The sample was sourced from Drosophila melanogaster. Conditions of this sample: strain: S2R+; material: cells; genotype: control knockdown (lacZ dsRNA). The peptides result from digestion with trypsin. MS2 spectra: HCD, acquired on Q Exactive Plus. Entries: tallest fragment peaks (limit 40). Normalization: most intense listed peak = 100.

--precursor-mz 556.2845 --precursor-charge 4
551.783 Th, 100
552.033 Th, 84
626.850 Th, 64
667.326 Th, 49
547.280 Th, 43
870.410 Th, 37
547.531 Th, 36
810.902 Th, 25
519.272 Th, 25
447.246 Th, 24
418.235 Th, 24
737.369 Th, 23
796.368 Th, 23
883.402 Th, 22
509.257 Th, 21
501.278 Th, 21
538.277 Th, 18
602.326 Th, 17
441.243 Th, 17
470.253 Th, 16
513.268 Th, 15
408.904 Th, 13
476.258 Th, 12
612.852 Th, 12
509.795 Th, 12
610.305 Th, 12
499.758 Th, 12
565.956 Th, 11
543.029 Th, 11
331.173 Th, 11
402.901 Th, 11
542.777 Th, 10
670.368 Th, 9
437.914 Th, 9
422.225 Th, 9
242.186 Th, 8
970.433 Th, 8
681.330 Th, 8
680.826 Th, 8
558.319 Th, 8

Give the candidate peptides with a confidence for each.
RSSIGTFIRPHSSEGTSSSTK (almost certain)

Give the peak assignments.
p-H2O++++ = 551.783, p-NH3++++ = 552.033, b11++ = 626.850, y7 = 667.326, y15++ = 810.902, b14+++ = 519.272, b12+++ = 447.246, b11+++ = 418.235, y14++ = 737.369, y8 = 796.368, y9 = 883.402, y5 = 509.257, b5 = 501.278, b15+++ = 538.277, b6 = 602.326, b13+++ = 476.258, b9++ = 509.795, y6 = 610.305, b3 = 331.173, b12++ = 670.368, y4 = 422.225, y10 = 970.433, y13++ isotope = 681.330, y13++ = 680.826, b10++ = 558.319

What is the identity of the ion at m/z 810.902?
mz=810.902; ion=y15++; description=the last 15 residues (FIRPHSSEGTSSSTK), charge 2+